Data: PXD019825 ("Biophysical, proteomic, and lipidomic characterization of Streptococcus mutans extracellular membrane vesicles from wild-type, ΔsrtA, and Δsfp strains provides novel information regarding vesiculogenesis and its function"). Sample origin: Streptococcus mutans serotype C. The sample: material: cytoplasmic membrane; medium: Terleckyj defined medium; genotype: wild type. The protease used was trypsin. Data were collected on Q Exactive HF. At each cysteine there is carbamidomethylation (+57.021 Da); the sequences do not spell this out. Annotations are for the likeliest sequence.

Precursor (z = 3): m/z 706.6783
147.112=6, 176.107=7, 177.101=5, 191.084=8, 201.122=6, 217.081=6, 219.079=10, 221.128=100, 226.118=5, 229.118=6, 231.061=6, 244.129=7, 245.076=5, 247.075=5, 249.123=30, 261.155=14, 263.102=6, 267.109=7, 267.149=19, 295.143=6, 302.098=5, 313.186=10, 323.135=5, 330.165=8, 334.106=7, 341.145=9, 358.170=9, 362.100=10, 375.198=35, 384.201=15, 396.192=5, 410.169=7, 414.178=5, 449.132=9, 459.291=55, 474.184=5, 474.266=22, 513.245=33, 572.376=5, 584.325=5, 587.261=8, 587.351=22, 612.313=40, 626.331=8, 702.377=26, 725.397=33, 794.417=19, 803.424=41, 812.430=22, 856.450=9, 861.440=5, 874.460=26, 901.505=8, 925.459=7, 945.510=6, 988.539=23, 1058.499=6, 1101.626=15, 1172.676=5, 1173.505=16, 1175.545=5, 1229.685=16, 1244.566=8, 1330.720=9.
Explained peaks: y1 at 147.112, y2 at 261.155, y3 at 375.198, y4 at 474.266, y5 at 587.351, y6 at 702.377, y7 at 803.424, y8 at 874.460, y11 at 1175.545, b3 at 384.201, b4 at 513.245, b5 at 612.313, b6 at 725.397, b7 at 812.430, b9 at 1058.499, b10++ at 587.261, b11 at 1244.566, y2-NH3 at 244.129, y3-NH3 at 358.170, y8-H2O at 856.450, b7-H2O at 794.417, b8-H2O at 925.459, int SM-CO at 191.084, int LS at 201.122, int TD at 217.081, int SM at 219.079, int EV at 229.118, int DD at 231.061, int MD at 247.075, int HE at 267.109, int DDA at 302.098, int TDL at 330.165, int SMD at 334.106, int MDD at 362.100, int FHE at 414.178, int SMDD at 449.132
Assignment: VFHEVLSMDDAATDLVNNK
Probability: 0.99
Modifications: none
Formula: C91H144N24O32S
Calculated mass: 2117.0099 Da
Precursor error: +1.5 ppm
Intensity explained: 56%
Bonds covered: 16 of 18
Organism: Streptococcus mutans
Observed mass: 2117.013 Da
Order not fixed by the main ion series: V1-H3
Probably co-isolated: TFFFDETGALSNNTLPSKK (3+), giving b2 at 249.123, b3 at 396.192, y4 at 459.291, y5 at 572.376, y8 at 901.505, y9 at 988.539, y10 at 1101.626, y12 at 1229.685